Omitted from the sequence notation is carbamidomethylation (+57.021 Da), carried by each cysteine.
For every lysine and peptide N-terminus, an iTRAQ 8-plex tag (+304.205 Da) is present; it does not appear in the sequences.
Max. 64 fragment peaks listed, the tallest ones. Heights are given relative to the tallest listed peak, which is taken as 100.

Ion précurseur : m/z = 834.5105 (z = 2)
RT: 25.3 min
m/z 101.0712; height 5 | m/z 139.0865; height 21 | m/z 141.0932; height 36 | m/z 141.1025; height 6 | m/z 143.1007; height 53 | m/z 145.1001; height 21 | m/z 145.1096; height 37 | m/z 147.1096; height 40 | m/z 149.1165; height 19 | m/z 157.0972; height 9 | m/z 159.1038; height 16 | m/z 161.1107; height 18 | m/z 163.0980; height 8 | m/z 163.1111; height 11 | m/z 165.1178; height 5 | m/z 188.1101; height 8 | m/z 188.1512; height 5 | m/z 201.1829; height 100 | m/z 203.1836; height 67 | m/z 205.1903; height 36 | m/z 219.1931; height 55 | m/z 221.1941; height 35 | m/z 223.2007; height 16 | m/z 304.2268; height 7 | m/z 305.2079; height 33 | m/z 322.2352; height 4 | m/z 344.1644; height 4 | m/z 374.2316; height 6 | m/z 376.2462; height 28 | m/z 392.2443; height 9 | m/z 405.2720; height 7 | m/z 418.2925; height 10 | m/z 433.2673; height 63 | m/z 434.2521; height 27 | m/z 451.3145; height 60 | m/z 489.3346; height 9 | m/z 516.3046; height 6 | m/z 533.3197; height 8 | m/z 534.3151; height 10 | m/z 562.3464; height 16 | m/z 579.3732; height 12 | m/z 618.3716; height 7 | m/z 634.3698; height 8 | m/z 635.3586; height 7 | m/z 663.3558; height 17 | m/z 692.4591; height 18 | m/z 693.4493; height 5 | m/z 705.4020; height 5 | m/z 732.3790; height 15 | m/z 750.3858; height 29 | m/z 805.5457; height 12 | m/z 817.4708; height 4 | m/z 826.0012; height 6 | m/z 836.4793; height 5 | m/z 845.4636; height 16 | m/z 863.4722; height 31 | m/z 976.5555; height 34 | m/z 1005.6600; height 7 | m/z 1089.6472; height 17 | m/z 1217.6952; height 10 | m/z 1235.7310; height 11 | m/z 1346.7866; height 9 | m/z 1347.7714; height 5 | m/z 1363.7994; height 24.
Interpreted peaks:
ion	m/z
b1	433.2673
y1	451.3145
b6	976.5555
cleaved tag	305.2079
b5	863.4722
b4	750.3858
y3	692.4591
b3	663.3558
b7	1089.6472
y2-NH3	562.3464
b5-H2O	845.4636
b4-H2O	732.3790
y2	579.3732
y4	805.5457
y8	1235.7310
b2	534.3151
b8	1217.6952
a1	405.2720
a3	635.3586
y8++	618.3716
y6	1005.6600
b2-H2O	516.3046
prec-NH3++	826.0012
imm. Q	101.0712
Best match: QTESILLQK
Conf.: 0.99
Modified residues: only the fixed ones; Formula: C60[13C]14H130N18[15N]2O22; Explained intensity: 36%; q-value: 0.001; Neutral mass: 1667.006 Da; Order not shown by the fragments: none

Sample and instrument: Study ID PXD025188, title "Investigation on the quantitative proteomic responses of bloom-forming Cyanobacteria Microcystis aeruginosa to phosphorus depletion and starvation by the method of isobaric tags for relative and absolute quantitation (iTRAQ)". Derived from Microcystis aeruginosa. Sample details: strain: FACHB-905; material: cells; medium: BG-11 with varied phosphorus; time: 7 days; mixed conditions: phosphorus 5.4 mg/L (2 replicates), 0.054 mg/L (3 replicates), 0 mg/L (3 replicates); fraction: SCX fraction 7. Digestion of the proteins employed trypsin. Fragmentation: HCD; instrument: Q Exactive HF.